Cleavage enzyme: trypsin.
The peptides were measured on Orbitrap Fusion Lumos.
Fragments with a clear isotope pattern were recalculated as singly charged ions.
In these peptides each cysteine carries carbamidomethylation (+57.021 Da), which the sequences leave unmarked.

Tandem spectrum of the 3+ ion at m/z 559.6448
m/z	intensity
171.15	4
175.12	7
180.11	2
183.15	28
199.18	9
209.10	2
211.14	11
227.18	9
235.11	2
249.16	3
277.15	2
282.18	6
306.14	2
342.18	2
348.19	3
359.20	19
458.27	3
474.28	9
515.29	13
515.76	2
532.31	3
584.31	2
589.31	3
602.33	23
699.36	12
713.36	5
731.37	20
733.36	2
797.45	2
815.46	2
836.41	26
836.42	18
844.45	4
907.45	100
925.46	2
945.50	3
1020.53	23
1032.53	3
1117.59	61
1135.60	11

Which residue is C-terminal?
Arginine (R).

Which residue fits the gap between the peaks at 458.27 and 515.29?
Observed 57.02, residue mass 57.02, matched to glycine (G).

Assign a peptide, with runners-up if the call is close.
LLIYAASTLQ(deam)SGVPSR, probability 0.99

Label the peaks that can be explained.
mz,ion
175.12,y1
180.11,y3++
199.18,a2
227.18,b2
306.14,internal-YAA
342.18,y3-NH3
348.19,internal-IYA
359.20,y3
458.27,y4
515.29,y5
602.33,y6
713.36,y7-H2O
731.37,y7
815.46,b8-H2O
844.45,y8
945.50,y9
1032.53,y10

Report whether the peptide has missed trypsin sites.
There are none.

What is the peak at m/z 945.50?
What appears at m/z 945.50 is y9, namely the last 9 residues (TLQSGVPSR), charge 1+.